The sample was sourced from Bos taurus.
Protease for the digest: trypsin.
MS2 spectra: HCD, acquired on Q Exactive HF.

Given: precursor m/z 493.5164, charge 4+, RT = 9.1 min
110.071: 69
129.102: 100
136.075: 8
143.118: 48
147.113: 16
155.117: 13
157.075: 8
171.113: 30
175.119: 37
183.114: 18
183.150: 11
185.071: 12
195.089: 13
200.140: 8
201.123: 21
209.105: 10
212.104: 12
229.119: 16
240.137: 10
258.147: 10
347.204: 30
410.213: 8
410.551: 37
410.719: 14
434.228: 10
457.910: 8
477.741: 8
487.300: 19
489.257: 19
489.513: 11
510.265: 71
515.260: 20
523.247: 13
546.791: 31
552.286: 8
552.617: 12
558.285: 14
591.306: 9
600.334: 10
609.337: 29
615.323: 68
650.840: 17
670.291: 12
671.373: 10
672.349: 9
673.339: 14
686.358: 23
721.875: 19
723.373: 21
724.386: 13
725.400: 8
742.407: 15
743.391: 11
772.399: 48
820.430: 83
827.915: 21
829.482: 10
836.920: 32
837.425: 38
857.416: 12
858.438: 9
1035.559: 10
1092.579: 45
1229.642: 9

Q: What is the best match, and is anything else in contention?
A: KAVETAAAHGSKPNVYATR [confident]

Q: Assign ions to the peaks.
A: 110.071 imm H, 136.075 imm Y, 143.118 AV-CO internal, 171.113 AV internal, 175.119 y1, 183.114 b2-NH3, 195.089 HG internal, 200.140 b2, 201.123 VE-CO internal, 209.105 AH internal, 212.104 PN internal, 229.119 VE internal, 347.204 y3, 410.213 HGSK internal, 410.551 y11+++, 410.719 y7++, 434.228 y12+++, 457.910 y13+++, 489.257 precursor-NH3++++, 510.265 y4, 546.791 y10++, 558.285 y16+++, 591.306 y17+++, 600.334 b6, 609.337 y5, 615.323 y11++, 650.840 y12++, 671.373 b7, 673.339 b14-NH3++, 686.358 y13++, 721.875 y14++, 723.373 y6, 742.407 b8, 772.399 y15++, 820.430 y7, 827.915 y16-H2O++, 836.920 y16++, 837.425 y16++ isotope, 1035.559 y9, 1092.579 y10, 1229.642 y11

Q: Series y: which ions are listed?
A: y1, y3, y4, y5, y6, y7, y9, y10, y11, y12, y13, y14, y15, y16 and y17.